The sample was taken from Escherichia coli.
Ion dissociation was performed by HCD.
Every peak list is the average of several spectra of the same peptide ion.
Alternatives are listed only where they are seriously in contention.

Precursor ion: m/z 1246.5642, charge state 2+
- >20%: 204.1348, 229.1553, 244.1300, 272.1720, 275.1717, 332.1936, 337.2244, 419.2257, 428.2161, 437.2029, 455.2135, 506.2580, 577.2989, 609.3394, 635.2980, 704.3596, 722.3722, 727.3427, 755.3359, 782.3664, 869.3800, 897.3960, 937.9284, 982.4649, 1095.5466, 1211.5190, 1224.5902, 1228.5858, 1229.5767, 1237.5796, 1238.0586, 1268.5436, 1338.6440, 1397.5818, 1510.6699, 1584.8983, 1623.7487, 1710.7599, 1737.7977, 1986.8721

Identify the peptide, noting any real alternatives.
E(-18.01)IETYHNLLEGGQEDFESSGAGK, almost certain

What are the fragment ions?
b8+ 982.4649, b7+ 869.3800, y13+ 1268.5436, y6+ 506.2580, b10+ 1224.5902, b9+ 1095.5466, prec-NH3++ 1238.0586, y14+ 1397.5818, b6+ 755.3359, y8+ 782.3664, y15+ 1510.6699, y2+ 204.1348, y4+ 332.1936, y17+ 1737.7977, y5+ 419.2257, y18++ 937.9284, y16+ 1623.7487, b15+ 1710.7599, b4-H2O+ 437.2029, y7+ 635.2980, b17+ 1986.8721, a6+ 727.3427, b12+ 1338.6440, y9+ 897.3960, y12+ 1211.5190, b4+ 455.2135, y3+ 275.1717

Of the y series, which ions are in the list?
y2, y3, y4, y5, y6, y7, y8, y9, y12, y13, y14, y15, y16, y17 and y18.

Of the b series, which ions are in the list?
b4, b6, b7, b8, b9, b10, b12, b15 and b17.

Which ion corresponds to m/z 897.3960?
The ion at m/z 897.3960 is y9+, corresponding to the last 9 residues (DFESSGAGK), charge 1+.